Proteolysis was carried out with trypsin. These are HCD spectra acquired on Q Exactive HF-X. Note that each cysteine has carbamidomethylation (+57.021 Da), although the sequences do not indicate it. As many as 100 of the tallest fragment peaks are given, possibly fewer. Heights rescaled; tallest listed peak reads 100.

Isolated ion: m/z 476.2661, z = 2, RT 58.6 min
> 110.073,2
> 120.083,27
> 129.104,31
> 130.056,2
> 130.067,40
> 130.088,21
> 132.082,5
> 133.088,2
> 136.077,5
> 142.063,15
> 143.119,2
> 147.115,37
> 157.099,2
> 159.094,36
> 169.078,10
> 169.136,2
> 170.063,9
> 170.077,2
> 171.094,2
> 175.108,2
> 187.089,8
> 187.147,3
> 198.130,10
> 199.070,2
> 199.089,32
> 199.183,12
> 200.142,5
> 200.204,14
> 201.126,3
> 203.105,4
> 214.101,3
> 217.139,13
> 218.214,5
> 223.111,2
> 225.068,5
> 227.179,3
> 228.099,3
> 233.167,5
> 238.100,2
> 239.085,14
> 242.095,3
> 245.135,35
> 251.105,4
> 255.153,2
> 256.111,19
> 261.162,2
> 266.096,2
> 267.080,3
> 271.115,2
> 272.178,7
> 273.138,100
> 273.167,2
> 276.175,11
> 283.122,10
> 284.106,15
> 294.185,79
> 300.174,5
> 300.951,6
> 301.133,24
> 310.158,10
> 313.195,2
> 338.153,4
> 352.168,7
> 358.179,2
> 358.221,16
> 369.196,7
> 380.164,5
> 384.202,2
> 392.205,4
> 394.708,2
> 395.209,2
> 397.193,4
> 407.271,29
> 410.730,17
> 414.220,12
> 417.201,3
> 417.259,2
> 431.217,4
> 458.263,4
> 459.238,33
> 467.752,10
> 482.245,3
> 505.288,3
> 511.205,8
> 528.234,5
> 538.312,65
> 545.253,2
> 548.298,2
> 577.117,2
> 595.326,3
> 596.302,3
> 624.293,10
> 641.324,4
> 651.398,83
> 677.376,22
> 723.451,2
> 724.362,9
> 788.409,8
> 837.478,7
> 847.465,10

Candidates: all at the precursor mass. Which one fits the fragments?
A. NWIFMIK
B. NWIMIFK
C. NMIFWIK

B, namely NWIMIFK. Matched fragment ions of the b and y series: 6 for A, 8 for B and 2 for C.

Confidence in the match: secure, 99%
Marked peaks: F immonium = 120.083 | y1-18 = 129.104 | y1-17 = 130.088 | y1 = 147.115 | W immonium = 159.094 | internal IM-28 = 217.139 | internal IF-28 = 233.167 | internal IM = 245.135 | internal IF = 261.162 | internal WI-28 = 272.178 | a2 = 273.138 | y2-18 = 276.175 | b2-18 = 283.122 | b2-17 = 284.106 | y2 = 294.185 | internal WI = 300.174 | b2 = 301.133 | internal IMI = 358.221 | internal MIF = 392.205 | b3-17 = 397.193 | y3 = 407.271 | y6-17^2 = 410.730 | b3 = 414.220 | internal WIM = 431.217 | parent-17^2 = 467.752 | internal IMIF = 505.288 | b4-17 = 528.234 | y4 = 538.312 | b5-17 = 641.324 | y5 = 651.398 | y6 = 837.478